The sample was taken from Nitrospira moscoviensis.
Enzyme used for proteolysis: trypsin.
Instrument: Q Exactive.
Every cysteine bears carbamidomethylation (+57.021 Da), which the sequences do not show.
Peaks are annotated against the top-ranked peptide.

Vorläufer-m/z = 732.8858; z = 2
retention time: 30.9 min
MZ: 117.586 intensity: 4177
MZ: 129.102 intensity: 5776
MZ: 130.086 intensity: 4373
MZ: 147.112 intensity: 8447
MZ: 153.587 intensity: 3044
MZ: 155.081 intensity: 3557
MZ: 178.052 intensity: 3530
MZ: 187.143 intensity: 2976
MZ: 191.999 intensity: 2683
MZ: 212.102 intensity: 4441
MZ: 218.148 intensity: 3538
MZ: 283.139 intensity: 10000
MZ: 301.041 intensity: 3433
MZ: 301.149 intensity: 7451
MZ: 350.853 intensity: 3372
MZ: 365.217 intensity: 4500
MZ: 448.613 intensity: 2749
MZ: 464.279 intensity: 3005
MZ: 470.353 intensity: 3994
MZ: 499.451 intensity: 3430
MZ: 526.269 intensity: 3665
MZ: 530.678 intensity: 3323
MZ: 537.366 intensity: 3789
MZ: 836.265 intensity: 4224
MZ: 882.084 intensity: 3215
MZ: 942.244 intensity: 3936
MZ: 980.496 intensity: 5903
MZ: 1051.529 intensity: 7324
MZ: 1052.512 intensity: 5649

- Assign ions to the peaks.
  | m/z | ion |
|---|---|
| 147.112 | y1 |
| 218.148 | y2 |
| 365.217 | y3 |
| 464.279 | y4 |
| 980.496 | y9 |
| 1051.529 | y10 |
| 526.269 | y10++ |
| 301.149 | b4 |
| 129.102 | y1-H2O |
| 130.086 | y1-NH3 |
| 283.139 | b4-H2O |

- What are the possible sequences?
  AGATIASGKDEVFAK
ID confidence: 99%